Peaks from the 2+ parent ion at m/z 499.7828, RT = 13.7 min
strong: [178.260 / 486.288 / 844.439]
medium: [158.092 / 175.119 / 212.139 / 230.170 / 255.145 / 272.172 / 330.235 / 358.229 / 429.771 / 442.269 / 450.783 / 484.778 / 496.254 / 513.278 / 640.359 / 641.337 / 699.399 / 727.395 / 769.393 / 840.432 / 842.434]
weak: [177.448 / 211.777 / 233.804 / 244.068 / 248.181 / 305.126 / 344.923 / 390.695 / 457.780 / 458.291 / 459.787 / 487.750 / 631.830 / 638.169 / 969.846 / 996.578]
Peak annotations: b2 486.288 | y2-NH3 255.145 | cleaved tag 230.170 | b1 358.229 | b5 727.395 | y5 513.278 | a5 699.399 | y1 175.119 | a1 330.235 | y6 641.337 | y2 272.172 | y5-NH3 496.254 | y1-NH3 158.092 | b4 640.359 | a2 458.291
Matches: {"[TMT6plex]-QQPGSPR": "99%"}
Modified residues: a TMT 6/10/11-plex tag on the N-terminus
Formula: C39[13C]4H72N13[15N]O13
Monoisotopic mass: 997.5508 Da
Share of listed intensity explained: 46%
Cleavages seen: 5 of 6
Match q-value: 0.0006
Measured neutral mass: 997.551 Da
Order taken from the database: P3-G4

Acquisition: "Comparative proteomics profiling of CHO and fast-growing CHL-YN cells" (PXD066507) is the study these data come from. This sample is of Cricetulus griseus origin. Sample conditions: tmt channels: CHO-K1-IgG cells, CHL-YN-IgG cells, lung tissue (triplicates); fraction: 12. Proteins were cut into peptides with trypsin. Spectra were recorded on Orbitrap Fusion Lumos using HCD fragmentation.